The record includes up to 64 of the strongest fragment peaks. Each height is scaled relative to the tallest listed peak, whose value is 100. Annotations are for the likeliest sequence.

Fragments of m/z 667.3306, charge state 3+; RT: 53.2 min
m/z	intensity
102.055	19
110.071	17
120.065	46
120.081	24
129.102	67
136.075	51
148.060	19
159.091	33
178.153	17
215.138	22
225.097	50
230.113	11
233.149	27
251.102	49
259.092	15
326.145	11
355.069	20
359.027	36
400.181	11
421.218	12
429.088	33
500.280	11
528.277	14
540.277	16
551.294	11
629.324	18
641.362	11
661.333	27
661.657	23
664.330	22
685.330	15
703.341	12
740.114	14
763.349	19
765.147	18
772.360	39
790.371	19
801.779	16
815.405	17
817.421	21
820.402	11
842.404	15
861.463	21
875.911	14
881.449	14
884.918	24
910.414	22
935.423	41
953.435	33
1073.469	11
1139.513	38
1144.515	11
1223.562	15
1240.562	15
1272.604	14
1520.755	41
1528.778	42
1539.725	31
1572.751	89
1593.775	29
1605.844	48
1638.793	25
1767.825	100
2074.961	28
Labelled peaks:
- 120.07: y1 +T
- 233.15: y2 +L
- 861.46: y8
- 225.10: b2 +SH
- 326.15: b3 +T
- 540.28: b5 +LT
- 703.34: b6 +Y
- 790.37: b7 +S
- 953.44: b8 +Y
- 1139.51: b9 +W
- 1240.56: b10 +T
- 1539.73: b13 +KNG
- 1638.79: b14 +V
- 1767.83: b15 +E
- 102.06: y1-H2O
- 215.14: y2-H2O
- 421.22: b4-H2O
- 685.33: b6-H2O
- 772.36: b7-H2O
- 935.42: b8-H2O
- 875.91: b15-NH3^2
- 661.66: precursor-NH3^3
- 251.10: internal-YS
- 400.18: internal-NGVE
- 110.07: immonium H
- 136.08: immonium Y
- 159.09: immonium W
Peptide: SHTLTYSYWTKNGVELT
Confidence: 0.99
Modifications: none
Chemical formula: C91H134N22O29
Monoisotopic mass: 1998.9687 Da
Mass error: +0.6 ppm
Cleavages seen: 12 of 16
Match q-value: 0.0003
From protein: Neuroplastin (NPTN, A0A3Q1LL79)
Species: Bos taurus
Measured neutral mass: 1998.970 Da

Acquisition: The sample derives from Bos taurus. Digestion protocol: none (no protease).